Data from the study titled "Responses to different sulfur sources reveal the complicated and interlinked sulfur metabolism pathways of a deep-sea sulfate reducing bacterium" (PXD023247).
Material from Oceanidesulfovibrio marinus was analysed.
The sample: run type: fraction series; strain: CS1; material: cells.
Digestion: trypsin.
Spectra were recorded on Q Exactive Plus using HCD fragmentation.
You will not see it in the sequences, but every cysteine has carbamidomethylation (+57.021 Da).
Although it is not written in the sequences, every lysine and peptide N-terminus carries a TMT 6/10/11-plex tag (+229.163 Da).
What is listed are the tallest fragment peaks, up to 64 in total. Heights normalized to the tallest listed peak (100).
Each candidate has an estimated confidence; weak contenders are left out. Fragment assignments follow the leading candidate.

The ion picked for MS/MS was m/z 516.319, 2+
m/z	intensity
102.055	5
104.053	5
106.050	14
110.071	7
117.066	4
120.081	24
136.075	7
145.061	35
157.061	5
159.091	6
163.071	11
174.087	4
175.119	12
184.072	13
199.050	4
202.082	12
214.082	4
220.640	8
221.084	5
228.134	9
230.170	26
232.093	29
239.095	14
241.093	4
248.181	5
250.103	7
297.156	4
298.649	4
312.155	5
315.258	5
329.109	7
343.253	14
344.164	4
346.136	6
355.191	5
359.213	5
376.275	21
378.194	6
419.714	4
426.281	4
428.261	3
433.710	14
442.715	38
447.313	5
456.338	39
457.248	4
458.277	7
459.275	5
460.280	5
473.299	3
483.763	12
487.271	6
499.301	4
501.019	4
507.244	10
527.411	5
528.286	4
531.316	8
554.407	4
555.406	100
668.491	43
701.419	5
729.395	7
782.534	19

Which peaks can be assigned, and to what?
y1 +S 106.050
y2 +G 163.071
y3 +S 250.103
b1 +I 343.253
b2 +L 456.338
b3 +V 555.406
b4 +I 668.491
b5 +N 782.534
y2-H2O 145.061
y3-H2O 232.093
y4-H2O 346.136
a1 315.258
a3 527.411
internal-NS-CO 174.087
internal-NS-H2O 184.072
internal-NS 202.082
internal-IN 228.134
whole tag 230.170

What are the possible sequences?
ILVINSGS [very high, 99%]

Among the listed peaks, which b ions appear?
b1, b2, b3, b4 and b5.